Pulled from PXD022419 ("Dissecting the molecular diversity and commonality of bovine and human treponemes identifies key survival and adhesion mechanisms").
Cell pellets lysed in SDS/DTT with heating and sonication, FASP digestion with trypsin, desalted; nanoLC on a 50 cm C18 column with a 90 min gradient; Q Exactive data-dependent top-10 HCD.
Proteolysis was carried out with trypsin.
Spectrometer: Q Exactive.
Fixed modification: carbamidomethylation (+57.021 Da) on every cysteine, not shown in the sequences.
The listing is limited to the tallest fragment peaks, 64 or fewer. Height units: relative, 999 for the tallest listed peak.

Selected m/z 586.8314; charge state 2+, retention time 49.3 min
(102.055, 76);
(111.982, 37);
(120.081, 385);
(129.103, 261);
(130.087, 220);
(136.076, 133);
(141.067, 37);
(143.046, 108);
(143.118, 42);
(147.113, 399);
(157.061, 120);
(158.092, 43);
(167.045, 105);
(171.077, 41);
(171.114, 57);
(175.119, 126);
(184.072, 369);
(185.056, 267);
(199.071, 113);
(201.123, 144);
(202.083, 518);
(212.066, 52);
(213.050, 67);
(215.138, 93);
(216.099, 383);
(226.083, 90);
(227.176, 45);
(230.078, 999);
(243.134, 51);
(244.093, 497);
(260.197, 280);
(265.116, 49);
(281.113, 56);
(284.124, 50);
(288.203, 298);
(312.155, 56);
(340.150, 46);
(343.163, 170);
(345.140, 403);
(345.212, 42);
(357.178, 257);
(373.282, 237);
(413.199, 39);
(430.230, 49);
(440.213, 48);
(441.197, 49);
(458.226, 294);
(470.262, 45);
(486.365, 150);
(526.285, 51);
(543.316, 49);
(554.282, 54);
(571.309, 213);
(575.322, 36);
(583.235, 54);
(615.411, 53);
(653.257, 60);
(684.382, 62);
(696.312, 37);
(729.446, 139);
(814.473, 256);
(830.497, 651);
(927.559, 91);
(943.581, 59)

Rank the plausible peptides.
NDITNELLLK
Posterior probability: 0.99
Competing matches: none found

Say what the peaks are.
b2+ 230.078, y7+ 830.497, a2+ 202.083, internal TNE 345.140, y1+ 147.113, internal ITNE 458.226, y2+ 260.197, y1-H2O+ 129.103, internal NEL 357.178, y3+ 373.282, y1-NH3+ 130.087, b3+ 343.163, y4+ 486.365, y6+ 729.446, immonium E 102.055, b2-NH3+ 213.050, y8+ 943.581, y5+ 615.411, b2-H2O+ 212.066, internal NELL 470.262